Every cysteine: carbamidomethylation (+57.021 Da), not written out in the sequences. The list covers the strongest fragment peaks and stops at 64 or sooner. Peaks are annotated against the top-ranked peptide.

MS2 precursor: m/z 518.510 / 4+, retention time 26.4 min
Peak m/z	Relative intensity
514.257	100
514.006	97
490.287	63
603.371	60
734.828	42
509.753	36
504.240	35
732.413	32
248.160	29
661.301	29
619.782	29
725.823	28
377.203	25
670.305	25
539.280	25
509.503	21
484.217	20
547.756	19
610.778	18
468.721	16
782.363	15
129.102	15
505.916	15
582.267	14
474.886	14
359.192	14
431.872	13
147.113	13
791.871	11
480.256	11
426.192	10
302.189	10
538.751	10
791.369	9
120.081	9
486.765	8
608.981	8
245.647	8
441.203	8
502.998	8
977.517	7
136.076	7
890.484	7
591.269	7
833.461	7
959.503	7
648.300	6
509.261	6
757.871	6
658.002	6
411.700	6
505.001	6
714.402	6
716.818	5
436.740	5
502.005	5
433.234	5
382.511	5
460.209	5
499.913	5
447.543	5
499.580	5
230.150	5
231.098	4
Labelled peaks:
ion	m/z
y1+	147.113
y2+	248.160
y3+	377.203
y4+	490.287
y4++	245.647
y5+	603.371
y5++	302.189
y6+	732.413
y7+	833.461
y8+	890.484
y9+	977.517
b3+	426.192
b4+	539.280
b7++	411.700
b8++	468.721
b9++	504.240
b10++	547.756
b11++	591.269
b12++	619.782
b13++	670.305
b14++	734.828
b15++	791.369
y1-H2O+	129.102
y2-H2O+	230.150
y3-H2O+	359.192
y6-H2O+	714.402
y8-H2O++	436.740
y9-H2O+	959.503
y9-H2O++	480.256
y15-H2O++	757.871
b8-NH3++	460.209
b10-H2O++	538.751
b11-H2O++	582.267
b12-H2O++	610.778
b13-H2O++	661.301
b14-H2O++	725.823
b15-H2O++	782.363
p-H2O++++	514.006
p-NH3++++	514.257
internal-TE	231.098
b15++ isotope	791.871
Possible peptides: {"KCHLPGENASSGTELIETK": 0.99}
Monoisotopic mass: 2070.0052 Da | Neutral mass: 2070.011 Da

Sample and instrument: Recorded for this sample: run type: standard. Peptides were fragmented with HCD. No biological sample was used; the peptides were synthesised.